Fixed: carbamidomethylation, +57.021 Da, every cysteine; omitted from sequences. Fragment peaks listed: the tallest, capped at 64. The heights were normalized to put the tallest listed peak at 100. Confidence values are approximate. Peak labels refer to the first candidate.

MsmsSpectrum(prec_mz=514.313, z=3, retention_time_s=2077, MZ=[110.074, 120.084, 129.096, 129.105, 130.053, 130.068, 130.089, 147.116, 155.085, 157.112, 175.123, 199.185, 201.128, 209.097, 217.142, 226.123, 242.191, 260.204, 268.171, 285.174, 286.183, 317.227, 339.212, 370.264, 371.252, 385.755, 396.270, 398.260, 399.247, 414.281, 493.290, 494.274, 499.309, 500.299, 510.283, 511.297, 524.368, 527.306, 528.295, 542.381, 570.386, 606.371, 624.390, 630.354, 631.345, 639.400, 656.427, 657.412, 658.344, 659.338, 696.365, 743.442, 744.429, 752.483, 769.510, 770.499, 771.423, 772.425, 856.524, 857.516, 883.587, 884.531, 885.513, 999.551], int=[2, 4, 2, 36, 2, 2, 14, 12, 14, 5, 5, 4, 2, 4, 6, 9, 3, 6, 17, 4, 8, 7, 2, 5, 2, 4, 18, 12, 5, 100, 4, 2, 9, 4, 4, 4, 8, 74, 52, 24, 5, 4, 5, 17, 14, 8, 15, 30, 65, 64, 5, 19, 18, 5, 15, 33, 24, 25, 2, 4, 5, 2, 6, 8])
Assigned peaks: 772.425 is b6, 885.513 is b7 +L, 999.551 is b8 +N
Best hit: RLLEM[Oxidation]ILNKPGLK (confidence 0.85)
Chemical formula: C69H125N19O18S; Calculated monoisotopic mass: 1539.9171 Da; Bond coverage: 3 of 12; Protein: Aldo-keto reductase family 1 member C2 (AKR1C2, P52895); Protein positions: 171-183; Neutral mass: 1539.917 Da; Stretches of unproven order: R1-I6, K9-K13

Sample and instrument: Sample species: Homo sapiens. The fragments were produced by HCD.